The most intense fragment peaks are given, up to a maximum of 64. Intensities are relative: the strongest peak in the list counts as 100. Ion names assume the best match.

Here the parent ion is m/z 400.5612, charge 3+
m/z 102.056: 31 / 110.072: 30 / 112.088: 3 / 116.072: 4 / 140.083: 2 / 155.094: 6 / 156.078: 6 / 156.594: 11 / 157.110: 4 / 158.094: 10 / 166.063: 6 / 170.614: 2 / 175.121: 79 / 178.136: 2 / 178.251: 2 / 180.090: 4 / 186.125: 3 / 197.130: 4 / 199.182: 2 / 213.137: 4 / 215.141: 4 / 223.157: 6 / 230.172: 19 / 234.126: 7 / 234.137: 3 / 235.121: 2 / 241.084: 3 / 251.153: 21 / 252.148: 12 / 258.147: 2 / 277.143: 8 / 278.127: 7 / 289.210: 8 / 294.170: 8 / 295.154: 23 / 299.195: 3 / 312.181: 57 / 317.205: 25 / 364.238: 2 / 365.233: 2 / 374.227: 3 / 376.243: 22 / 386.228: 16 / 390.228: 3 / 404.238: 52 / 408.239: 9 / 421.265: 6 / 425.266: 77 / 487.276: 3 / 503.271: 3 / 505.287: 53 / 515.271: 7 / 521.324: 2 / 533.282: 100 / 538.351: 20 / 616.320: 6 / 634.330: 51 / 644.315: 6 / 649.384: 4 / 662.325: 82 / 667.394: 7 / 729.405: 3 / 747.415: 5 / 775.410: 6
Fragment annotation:
ion	m/z
y1 +R	175.121
y2 +H	312.181
y2++	156.594
y3 +L	425.266
y3++	213.137
y4 +I	538.351
y5 +E	667.394
b1 +(tmt)-S	317.205
b2 +S	404.238
b3 +E	533.282
b4 +E	662.325
b5 +I	775.410
y1-H2O	157.110
y1-NH3	158.094
y2-H2O	294.170
y2-NH3	295.154
y3-NH3	408.239
y4-NH3	521.324
y5-H2O	649.384
b2-H2O	386.228
b3-H2O	515.271
b4-H2O	644.315
a1	289.210
a2	376.243
a3	505.287
a4	634.330
a5	747.415
int LH-CO	223.157
int LH	251.153
int ILH	364.238
imm. E	102.056
imm. H	110.072
imm. R-NH3	112.088
whole tag	230.172
Best match: (tmt)-SSEEILHR (0.99)
PTMs: a TMT 6/10/11-plex tag on the N-terminus
Molecular formula: C48[13C]4H87N14[15N]O17
Precursor mass error: +9.1 ppm
Explained intensity: 87%
Bond coverage: 7 of 7
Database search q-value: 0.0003
Protein: ABC transporter related (Dhaf_3888, B8FSB6)
Taxon: Desulfitobacterium hafniense
Specificity: one end was not made by the enzyme

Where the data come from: The sample derives from Desulfitobacterium hafniense DCB-2. Conditions of this sample: strain: DCB-2; material: cells; extract: OFF-Gel peptide fraction; fraction: 05. Proteolysis was carried out with trypsin. Instrument: Orbitrap Fusion Lumos, HCD.